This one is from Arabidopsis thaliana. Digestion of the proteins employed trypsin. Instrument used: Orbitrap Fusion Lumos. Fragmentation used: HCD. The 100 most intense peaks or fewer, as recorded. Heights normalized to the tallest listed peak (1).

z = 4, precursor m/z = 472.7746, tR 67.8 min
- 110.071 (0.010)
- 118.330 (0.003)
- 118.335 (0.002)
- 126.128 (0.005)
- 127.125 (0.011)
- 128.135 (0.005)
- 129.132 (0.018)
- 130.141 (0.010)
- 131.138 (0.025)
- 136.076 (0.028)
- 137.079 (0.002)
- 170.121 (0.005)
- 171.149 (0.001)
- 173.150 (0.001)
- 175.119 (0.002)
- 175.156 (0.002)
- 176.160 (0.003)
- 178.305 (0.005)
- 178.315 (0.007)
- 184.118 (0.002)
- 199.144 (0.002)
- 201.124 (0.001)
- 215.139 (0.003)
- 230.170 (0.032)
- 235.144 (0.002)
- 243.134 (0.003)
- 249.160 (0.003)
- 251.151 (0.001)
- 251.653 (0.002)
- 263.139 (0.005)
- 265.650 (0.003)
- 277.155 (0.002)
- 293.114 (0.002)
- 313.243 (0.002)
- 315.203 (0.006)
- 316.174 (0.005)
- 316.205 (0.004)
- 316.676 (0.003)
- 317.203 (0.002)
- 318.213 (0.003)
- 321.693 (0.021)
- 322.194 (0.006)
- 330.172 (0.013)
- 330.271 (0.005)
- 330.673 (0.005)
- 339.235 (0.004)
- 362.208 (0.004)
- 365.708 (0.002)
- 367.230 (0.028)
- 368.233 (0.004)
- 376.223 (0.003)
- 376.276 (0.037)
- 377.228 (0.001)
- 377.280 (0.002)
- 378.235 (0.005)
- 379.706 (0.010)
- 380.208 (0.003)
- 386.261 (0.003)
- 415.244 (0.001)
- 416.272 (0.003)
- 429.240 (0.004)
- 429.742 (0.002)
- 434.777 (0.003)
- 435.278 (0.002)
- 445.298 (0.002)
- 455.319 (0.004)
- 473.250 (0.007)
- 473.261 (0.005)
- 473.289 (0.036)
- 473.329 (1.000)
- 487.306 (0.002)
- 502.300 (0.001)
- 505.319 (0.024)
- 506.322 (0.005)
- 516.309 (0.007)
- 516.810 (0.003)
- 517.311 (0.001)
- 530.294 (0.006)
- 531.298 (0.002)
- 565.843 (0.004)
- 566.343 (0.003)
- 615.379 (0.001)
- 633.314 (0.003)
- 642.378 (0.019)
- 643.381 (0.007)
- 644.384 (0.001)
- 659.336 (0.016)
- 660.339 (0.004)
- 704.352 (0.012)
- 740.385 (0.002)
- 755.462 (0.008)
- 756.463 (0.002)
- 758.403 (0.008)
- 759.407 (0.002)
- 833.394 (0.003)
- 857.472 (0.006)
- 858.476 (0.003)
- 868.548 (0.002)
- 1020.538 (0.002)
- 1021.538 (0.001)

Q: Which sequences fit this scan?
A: [TMT6plex]-HYEVVYLIHEK[TMT6plex] (99%)

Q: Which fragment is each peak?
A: 376.276 y1; 230.170 whole tag; 367.230 b1; 136.076 Y immonium; 131.138 tag reporter; 505.319 y2; 321.693 y3++; 642.378 y3; 129.132 tag reporter; 659.336 b3; 330.172 b3++; 127.125 tag reporter; 379.706 b4++; 130.141 tag reporter; 110.071 H immonium; 758.403 b4; 755.462 y4; 643.381 y3 M+1; 516.309 y6++; 530.294 b2; 322.194 y3++ M+1; 857.472 b5; 263.139 int. VY; 128.135 tag reporter; 126.128 tag reporter; 378.235 y4++; 506.322 y2 M+1; 330.673 b3++ M+1; 339.235 a1; 660.339 b3 M+1; 368.233 b1 M+1; 565.843 y7++; 429.240 b5++; 362.208 int. VVY; 516.810 y6++ M+1; 858.476 b5 M+1; 434.777 y5++; 249.160 int. YL-CO; 376.223 int. VYL; 566.343 y7++ M+1; 265.650 b2++; 380.208 b4++ M+1; 184.118 b1++; 377.280 y1 M+1; 756.463 y4 M+1; 868.548 y5; 277.155 int. YL; 1020.538 b6; 759.407 b4 M+1; 137.079 Y immonium M+1; 435.278 y5++ M+1; 235.144 int. VY-CO; 199.144 int. VV; 429.742 b5++ M+1; 531.298 b2 M+1; 293.114 int. YE; 487.306 y2-H2O; 1021.538 b6 M+1; 251.151 int. IH; 644.384 y3 M+2; 171.149 int. VV-CO; 377.228 int. VYL M+1; 517.311 y6++ M+2; 615.379 y8++; 502.300 a2